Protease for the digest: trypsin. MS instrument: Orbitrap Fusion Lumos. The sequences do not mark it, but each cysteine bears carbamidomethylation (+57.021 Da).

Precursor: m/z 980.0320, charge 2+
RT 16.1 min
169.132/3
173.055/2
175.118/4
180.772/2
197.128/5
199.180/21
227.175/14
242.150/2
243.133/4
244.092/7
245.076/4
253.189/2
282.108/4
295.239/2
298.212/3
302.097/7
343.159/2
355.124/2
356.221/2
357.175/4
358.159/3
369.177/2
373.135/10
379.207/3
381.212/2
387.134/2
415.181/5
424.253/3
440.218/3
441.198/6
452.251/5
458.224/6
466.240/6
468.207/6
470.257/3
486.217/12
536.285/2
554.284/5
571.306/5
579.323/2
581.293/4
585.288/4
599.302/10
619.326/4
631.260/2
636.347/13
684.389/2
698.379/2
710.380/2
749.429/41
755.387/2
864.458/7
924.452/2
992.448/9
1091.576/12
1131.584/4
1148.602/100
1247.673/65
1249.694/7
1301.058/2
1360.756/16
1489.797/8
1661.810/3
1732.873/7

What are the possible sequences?
LLAGDEIVGINDIGLSGFR (confidence 99%)

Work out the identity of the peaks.
173.055 = int. GD, 175.118 = y1, 199.180 = a2, 227.175 = b2, 242.150 = int. LAG, 243.133 = int. EI, 244.092 = int. AGD, 245.076 = int. DE, 298.212 = b3, 302.097 = int. GDE, 343.159 = int. IND, 357.175 = int. LAGD, 358.159 = int. DEI, 373.135 = int. AGDE, 379.207 = y3, 415.181 = int. GDEI, 452.251 = b5-H2O, 466.240 = y4, 470.257 = b5, 571.306 = a6, 579.323 = y5, 581.293 = b6-H2O, 599.302 = b6, 636.347 = y6, 749.429 = y7, 864.458 = y8, 1091.576 = y10, 1131.584 = y11-NH3, 1148.602 = y11, 1247.673 = y12, 1360.756 = y13, 1489.797 = y14, 1732.873 = y17

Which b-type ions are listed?
b2, b3, b5 and b6.

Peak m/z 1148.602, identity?
The peak at m/z 1148.602 belongs to y11, i.e. the last 11 residues (GINDIGLSGFR), charge 1+.

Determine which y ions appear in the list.
y1, y3, y4, y5, y6, y7, y8, y10, y11, y12, y13, y14 and y17.

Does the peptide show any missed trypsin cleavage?
Count: 0.